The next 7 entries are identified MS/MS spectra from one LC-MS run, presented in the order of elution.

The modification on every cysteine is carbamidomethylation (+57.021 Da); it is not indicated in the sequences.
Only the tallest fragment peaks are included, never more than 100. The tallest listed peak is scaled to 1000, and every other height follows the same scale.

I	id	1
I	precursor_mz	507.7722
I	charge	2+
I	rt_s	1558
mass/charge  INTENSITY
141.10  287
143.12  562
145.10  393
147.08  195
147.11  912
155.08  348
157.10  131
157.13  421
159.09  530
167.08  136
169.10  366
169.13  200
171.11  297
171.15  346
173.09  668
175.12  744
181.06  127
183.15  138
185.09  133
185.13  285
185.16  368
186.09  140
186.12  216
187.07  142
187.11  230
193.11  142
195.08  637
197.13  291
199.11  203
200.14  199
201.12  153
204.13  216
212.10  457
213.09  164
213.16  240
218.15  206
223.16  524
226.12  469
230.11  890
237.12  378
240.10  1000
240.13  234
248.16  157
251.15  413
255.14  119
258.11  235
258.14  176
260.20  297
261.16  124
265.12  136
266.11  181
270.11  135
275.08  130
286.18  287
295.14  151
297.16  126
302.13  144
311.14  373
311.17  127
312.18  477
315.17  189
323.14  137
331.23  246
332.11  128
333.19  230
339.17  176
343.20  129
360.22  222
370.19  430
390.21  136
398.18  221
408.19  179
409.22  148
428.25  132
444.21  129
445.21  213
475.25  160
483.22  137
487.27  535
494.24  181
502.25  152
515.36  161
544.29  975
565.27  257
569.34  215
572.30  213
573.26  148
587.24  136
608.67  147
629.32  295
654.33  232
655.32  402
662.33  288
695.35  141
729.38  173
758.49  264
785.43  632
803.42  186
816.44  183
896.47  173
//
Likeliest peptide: TQLQGPGWK - secure
Ions assigned: y1+ at 147.11; imm. W at 159.09; b2-H2O+ at 212.10; b2-NH3+ at 213.09; b2+ at 230.11; y2+ at 333.19; b3+ at 343.20; y3+ at 390.21; internal GPGW at 398.18; y4+ at 487.27; y5+ at 544.29; y6-NH3+ at 655.32; y7+ at 785.43; y8-NH3+ at 896.47

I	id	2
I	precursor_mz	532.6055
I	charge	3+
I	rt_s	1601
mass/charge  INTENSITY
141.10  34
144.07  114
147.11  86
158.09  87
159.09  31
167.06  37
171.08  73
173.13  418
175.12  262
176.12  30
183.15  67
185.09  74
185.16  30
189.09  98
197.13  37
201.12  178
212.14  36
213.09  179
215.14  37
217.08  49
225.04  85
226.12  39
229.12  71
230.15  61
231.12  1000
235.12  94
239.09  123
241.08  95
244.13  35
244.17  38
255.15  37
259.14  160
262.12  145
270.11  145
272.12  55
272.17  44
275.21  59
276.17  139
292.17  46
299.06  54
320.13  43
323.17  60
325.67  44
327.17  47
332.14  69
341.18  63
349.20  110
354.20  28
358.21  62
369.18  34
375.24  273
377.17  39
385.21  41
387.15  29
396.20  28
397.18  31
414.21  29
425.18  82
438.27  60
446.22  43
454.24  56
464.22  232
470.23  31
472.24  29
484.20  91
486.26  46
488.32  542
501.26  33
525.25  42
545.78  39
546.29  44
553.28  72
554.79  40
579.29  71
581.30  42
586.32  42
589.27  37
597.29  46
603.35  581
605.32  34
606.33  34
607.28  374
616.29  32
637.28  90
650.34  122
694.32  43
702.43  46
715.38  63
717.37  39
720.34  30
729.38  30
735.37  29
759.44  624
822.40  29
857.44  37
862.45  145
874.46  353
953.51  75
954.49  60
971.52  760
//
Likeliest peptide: (+42.01)-TDTKHPDGVDLVTR - secure
Ions assigned: b1+ at 144.07; y1-NH3+ at 158.09; internal VT-CO at 173.13; y1+ at 175.12; internal PD-CO at 185.09; internal DT-CO at 189.09; internal VT at 201.12; internal TK-H2O at 212.14; internal PD at 213.09; internal DT at 217.08; internal DL at 229.12; internal TK at 230.15; internal HP at 235.12; b2-H2O+ at 241.08; y2-NH3+ at 259.14; internal PDG at 270.11; internal DGV at 272.12; y2+ at 276.17; y3-NH3+ at 358.21; internal PDGV at 369.18; y3+ at 375.24; internal GVDL at 385.21; internal DGVD at 387.15; b4-H2O+ at 470.23; internal PDGVD at 484.20; y9++ at 486.26; y4+ at 488.32; y10-H2O++ at 545.78; y10-H2O++ isotope at 546.29; y10++ at 554.79; y5-NH3+ at 586.32; internal PDGVDL at 597.29; y5+ at 603.35; b5-H2O+ at 607.28; y7+ at 759.44; y8-NH3+ at 857.44; y8+ at 874.46; y9-H2O+ at 953.51; y9-NH3+ at 954.49; y9+ at 971.52

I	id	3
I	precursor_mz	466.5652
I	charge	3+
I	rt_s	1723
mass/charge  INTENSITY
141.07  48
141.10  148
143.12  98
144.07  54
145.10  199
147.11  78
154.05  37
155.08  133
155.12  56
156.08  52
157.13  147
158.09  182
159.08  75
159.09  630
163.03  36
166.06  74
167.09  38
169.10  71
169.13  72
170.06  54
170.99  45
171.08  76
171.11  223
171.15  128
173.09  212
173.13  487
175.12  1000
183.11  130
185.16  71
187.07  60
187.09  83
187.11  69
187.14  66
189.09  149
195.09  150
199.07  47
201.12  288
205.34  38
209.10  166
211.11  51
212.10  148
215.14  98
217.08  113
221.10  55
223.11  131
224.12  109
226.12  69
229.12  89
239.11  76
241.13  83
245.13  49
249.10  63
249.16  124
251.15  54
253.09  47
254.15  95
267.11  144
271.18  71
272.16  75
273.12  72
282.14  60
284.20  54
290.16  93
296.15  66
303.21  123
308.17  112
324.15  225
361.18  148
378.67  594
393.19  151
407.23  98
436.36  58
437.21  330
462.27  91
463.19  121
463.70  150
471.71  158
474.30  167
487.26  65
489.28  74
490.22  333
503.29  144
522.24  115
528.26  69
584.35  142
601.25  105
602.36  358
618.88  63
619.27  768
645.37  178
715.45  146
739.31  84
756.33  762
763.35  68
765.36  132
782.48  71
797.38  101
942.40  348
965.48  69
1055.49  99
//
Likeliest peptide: ATVALWHEEADR - secure
Ions assigned: internal VA-CO at 143.12; a2+ at 145.10; b2-H2O+ at 155.08; y1-NH3+ at 158.09; internal AD-CO at 159.08; imm. W at 159.09; internal VA at 171.11; b2+ at 173.09; internal TV-CO at 173.13; y1+ at 175.12; internal TV-H2O at 183.11; internal AD at 187.07; internal TV at 201.12; internal HE-CO at 239.11; internal HE-H2O at 249.10; b3-H2O+ at 254.15; internal HE at 267.11; b3+ at 272.16; y2-NH3+ at 273.12; internal VAL at 284.20; internal WH-CO at 296.15; internal WH at 324.15; y3+ at 361.18; y6++ at 378.67; y7-NH3++ at 463.19; y7++ at 471.71; y4+ at 490.22; y5-H2O+ at 601.25; y5+ at 619.27; y6+ at 756.33; y7+ at 942.40; y8+ at 1055.49

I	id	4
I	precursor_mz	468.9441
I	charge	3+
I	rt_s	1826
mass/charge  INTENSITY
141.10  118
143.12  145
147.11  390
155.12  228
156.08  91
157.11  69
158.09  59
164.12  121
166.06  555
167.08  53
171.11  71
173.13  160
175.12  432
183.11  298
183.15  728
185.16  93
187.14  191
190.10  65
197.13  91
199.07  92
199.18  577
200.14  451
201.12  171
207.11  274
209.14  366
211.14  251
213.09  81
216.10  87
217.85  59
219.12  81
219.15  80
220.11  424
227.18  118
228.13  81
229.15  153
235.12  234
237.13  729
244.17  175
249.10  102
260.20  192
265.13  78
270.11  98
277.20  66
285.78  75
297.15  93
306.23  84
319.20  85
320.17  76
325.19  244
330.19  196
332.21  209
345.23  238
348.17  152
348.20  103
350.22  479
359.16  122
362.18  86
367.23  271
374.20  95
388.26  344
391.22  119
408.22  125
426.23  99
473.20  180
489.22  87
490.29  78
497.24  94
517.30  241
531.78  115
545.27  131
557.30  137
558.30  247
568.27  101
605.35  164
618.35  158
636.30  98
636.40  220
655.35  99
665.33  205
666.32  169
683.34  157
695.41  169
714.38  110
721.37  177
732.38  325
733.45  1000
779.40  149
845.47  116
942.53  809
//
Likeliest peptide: IIVHPLNTEGALK - secure
Ions assigned: y1+ at 147.11; a2+ at 199.18; b2+ at 227.18; y2+ at 260.20; y4+ at 388.26; y5+ at 517.30; y10-NH3++ at 531.78; y6+ at 618.35; y7-H2O+ at 714.38; y7+ at 732.38; y8+ at 845.47; y9+ at 942.53

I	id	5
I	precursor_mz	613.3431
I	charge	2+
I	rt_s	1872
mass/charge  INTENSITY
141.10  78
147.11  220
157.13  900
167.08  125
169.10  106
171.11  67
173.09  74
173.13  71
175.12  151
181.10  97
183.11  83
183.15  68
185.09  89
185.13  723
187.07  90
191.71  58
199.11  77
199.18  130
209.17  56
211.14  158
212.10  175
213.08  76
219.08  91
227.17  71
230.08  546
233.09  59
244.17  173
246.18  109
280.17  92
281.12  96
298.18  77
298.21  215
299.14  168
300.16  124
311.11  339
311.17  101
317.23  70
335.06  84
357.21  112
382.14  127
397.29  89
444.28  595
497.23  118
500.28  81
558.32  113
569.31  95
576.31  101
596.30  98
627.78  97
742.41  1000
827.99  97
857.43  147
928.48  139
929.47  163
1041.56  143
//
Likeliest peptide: ALLADPSNPTVK - secure
Ions assigned: y1+ at 147.11; a2+ at 157.13; internal PS-H2O at 167.08; internal PT-CO at 171.11; internal PT-H2O at 181.10; internal PS at 185.09; b2+ at 185.13; internal AD at 187.07; internal PT at 199.11; internal LL-CO at 199.18; internal NP at 212.10; internal DP at 213.08; internal LL at 227.17; y2+ at 246.18; internal PSN-H2O at 281.12; b3+ at 298.21; internal PSN at 299.14; internal LAD at 300.16; y4+ at 444.28; internal PSNPT at 497.23; y5+ at 558.32; y11-NH3++ at 569.31; internal PSNPTV at 596.30; y7+ at 742.41; y8+ at 857.43; y9+ at 928.48; y9+ isotope at 929.47; y10+ at 1041.56

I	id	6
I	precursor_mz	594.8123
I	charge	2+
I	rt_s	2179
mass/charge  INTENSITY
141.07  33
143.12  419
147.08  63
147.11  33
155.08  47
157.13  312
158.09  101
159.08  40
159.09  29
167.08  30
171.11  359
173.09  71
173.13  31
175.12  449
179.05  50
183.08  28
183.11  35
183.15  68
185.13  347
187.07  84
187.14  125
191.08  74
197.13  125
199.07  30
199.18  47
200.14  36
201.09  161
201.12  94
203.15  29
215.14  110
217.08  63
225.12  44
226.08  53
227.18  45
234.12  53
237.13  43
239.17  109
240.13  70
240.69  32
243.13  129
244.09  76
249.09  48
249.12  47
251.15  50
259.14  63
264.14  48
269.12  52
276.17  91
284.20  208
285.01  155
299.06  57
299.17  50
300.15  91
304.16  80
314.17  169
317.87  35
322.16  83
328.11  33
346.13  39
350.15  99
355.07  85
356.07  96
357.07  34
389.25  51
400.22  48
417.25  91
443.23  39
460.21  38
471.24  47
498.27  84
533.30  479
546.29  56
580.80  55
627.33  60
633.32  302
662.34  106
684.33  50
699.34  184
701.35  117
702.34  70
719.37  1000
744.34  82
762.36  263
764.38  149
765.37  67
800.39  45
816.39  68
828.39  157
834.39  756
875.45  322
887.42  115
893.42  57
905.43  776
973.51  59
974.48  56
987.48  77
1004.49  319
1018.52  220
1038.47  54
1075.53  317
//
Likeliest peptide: GLLADGEGSLTR - secure
Ions assigned: a2+ at 143.12; internal LA-CO at 157.13; y1-NH3+ at 158.09; internal AD-CO at 159.08; b2+ at 171.11; internal SL-CO at 173.13; y1+ at 175.12; internal SL-H2O at 183.11; internal LA at 185.13; internal AD at 187.07; internal LT-CO at 187.14; internal LT-H2O at 197.13; internal LL-CO at 199.18; internal SL at 201.12; internal LT at 215.14; internal LL at 227.18; internal ADG at 244.09; y2-NH3+ at 259.14; y2+ at 276.17; b3+ at 284.20; internal LAD at 300.15; y3+ at 389.25; y5+ at 533.30; y6+ at 662.34; y7-H2O+ at 701.35; y7-NH3+ at 702.34; y7+ at 719.37; y8-H2O+ at 816.39; y8+ at 834.39; y9-H2O+ at 887.42; y9+ at 905.43; y10+ at 1018.52

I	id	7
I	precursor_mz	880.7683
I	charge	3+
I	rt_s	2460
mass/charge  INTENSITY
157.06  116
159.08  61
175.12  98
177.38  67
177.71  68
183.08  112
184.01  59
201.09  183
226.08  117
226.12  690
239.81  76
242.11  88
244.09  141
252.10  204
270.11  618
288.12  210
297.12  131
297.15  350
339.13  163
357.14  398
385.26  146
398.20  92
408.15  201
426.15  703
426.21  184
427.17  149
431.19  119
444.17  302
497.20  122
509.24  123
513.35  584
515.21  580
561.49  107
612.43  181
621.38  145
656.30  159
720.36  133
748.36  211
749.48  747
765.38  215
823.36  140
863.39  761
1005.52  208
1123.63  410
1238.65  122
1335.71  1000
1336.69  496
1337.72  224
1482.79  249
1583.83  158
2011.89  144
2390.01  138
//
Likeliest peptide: (+42.01)-ASSSSAVPQAETFPDGTTDHVPLRK - probable
Ions assigned: internal SA at 159.08; b2-H2O+ at 183.08; b2+ at 201.09; internal PQ at 226.12; b3-H2O+ at 270.11; b3+ at 288.12; internal PQA at 297.15; b4-H2O+ at 357.14; b5-H2O+ at 444.17; y4+ at 513.35; b6-H2O+ at 515.21; y5+ at 612.43; y6+ at 749.48; y10+ at 1123.63; y11+ at 1238.65; y12+ at 1335.71; y13+ at 1482.79; y14+ at 1583.83; b20-NH3+ at 2011.89

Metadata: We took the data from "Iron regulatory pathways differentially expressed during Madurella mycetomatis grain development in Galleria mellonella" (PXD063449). Sample source (organism): Madurella mycetomatis. Sample details: strain: MM55; material: mycelia; treatment: iron limitation; time: 7 days; medium: iron-deplete yeast nitrogen base with glucose and glutamine, pH 6.5; extract: SDS lysate, FASP tryptic digest. The enzyme used for digestion was trypsin. Fragmentation: HCD; instrument: Q Exactive.